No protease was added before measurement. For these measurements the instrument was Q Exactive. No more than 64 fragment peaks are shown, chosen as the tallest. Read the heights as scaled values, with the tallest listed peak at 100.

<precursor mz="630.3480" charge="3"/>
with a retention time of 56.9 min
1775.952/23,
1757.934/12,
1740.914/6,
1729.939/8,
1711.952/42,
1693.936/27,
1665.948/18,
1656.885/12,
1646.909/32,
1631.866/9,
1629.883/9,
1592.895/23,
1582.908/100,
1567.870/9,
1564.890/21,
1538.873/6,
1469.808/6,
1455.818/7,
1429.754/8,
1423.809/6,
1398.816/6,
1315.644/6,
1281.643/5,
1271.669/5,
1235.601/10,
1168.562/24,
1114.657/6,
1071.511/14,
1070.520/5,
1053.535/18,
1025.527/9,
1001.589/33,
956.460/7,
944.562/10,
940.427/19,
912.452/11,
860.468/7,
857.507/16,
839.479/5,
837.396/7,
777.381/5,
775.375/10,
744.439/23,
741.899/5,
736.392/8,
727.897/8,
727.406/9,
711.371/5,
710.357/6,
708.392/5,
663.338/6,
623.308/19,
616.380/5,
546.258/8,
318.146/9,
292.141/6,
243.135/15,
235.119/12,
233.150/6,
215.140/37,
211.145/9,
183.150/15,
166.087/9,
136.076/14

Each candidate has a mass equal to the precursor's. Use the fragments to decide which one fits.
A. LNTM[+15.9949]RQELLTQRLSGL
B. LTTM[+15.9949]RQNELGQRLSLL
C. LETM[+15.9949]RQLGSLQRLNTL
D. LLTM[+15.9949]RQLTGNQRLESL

C (LETM[+15.9949]RQLGSLQRLNTL). The b and y ions that match come to 2 for A, 3 for B, 14 for C and 2 for D.

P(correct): 99%
Peak labels: 215.140 -> a2 | 233.150 -> y2 | 243.135 -> b2 | 616.380 -> y5 | 727.406 -> y6-NH3 | 744.439 -> y6 | 775.375 -> b6 | 944.562 -> y8 | 1001.589 -> y9 | 1114.657 -> y10 | 1398.816 -> y12 | 1429.754 -> b12 | 1582.908 -> y14-CH4SO | 1592.895 -> b14-CH4SO | 1629.883 -> y14-NH3 | 1646.909 -> y14 | 1656.885 -> b14 | 1693.936 -> b15-CH4SO | 1711.952 -> y15-CH4SO | 1729.939 -> a15 | 1740.914 -> b15-NH3 | 1757.934 -> b15 | 1775.952 -> y15